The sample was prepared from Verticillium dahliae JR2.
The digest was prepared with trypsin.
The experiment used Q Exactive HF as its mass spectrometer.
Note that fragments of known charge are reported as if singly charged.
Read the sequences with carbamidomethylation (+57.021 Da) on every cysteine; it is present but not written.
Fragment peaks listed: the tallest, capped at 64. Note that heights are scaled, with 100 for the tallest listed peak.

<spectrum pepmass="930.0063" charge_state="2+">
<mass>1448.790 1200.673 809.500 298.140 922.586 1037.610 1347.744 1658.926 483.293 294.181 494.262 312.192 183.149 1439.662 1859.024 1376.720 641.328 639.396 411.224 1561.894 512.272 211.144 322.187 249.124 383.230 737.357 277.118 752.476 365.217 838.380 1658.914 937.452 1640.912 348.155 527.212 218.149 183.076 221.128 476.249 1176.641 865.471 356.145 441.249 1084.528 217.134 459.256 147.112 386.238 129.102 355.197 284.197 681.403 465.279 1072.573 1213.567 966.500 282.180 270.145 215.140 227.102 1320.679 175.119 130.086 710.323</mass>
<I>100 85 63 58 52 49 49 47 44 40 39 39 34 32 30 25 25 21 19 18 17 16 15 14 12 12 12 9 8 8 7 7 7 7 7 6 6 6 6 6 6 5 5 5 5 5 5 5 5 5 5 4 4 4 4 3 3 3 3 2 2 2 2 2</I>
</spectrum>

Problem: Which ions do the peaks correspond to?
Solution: 147.112 -> y1 +K; 218.149 -> y2 +A; 386.238 -> y4 +PA; 483.293 -> y5 +P; 639.396 -> y6 +R; 752.476 -> y7 +L; 809.500 -> y8 +G; 922.586 -> y9 +I; 1037.610 -> y10 +D; 1200.673 -> y11 +Y; 1347.744 -> y12 +F; 1448.790 -> y13 +T; 1658.926 -> y15 +PI; 298.140 -> b3 +(ac)-SAP; 411.224 -> b4 +I; 512.272 -> b5 +T; 1376.720 -> b12; 129.102 -> y1-H2O; 130.086 -> y1-NH3; 1640.912 -> y15-H2O; 183.076 -> b2-H2O; 494.262 -> b5-H2O; 641.328 -> b6-H2O; 270.145 -> a3; 383.230 -> a4; 183.149 -> int PI-CO; 211.144 -> int PI; 215.140 -> int IT; 221.128 -> int TF-CO; 249.124 -> int TF; 282.180 -> int API; 284.197 -> int IGL; 294.181 -> int PIT-H2O; 312.192 -> int PIT; 527.212 -> int TFYD

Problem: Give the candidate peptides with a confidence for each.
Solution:
1) (ac)-SAPITFYDIGLRPPAAK 99%

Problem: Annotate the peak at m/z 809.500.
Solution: For m/z 809.500, the assignment is y8: the last 8 residues (GLRPPAAK), charge 1+.